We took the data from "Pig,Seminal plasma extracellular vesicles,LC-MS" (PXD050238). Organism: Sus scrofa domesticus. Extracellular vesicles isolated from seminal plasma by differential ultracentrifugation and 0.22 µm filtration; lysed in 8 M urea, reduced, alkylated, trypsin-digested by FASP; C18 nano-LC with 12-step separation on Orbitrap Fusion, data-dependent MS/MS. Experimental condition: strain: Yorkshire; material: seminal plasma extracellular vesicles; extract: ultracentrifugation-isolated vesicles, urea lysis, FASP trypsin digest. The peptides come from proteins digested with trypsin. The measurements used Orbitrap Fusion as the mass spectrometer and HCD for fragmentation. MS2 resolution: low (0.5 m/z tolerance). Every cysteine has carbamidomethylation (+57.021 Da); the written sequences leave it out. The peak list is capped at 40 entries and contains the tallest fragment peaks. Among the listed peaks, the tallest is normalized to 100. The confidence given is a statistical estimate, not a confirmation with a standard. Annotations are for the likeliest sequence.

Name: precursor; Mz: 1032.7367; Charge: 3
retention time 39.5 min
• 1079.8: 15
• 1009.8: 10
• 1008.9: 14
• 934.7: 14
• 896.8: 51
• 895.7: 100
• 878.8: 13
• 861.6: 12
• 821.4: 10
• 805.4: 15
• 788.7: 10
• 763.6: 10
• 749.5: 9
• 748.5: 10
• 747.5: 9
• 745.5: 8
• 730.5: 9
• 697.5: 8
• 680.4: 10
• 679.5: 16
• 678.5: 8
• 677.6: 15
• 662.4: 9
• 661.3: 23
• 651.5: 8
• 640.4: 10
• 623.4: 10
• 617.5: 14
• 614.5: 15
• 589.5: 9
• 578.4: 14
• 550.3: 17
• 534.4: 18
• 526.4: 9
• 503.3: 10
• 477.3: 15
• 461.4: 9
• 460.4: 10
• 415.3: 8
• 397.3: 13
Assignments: y4-NH3 (460.4), y4 (477.3), y5-NH3 (623.4), y5 (640.4), y6-H2O (679.5), y6 (697.5), y14++ (763.6), y8 (895.7), y8 M+1 (896.8), y9 (1008.9), y10 (1079.8)
Possible sequences:
1. CEECTCGQDAISCCNTAAIPTGYDTNK (prob. 85%)
Elemental formula: C120H190N36O50S5
Calculated mass: 3095.2035 Da
Bond coverage: 7 of 26
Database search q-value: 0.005
Neutral mass: 3095.188 Da
Stretches of unproven order: C1-C13, C14-A17, P20-T21, D24-K27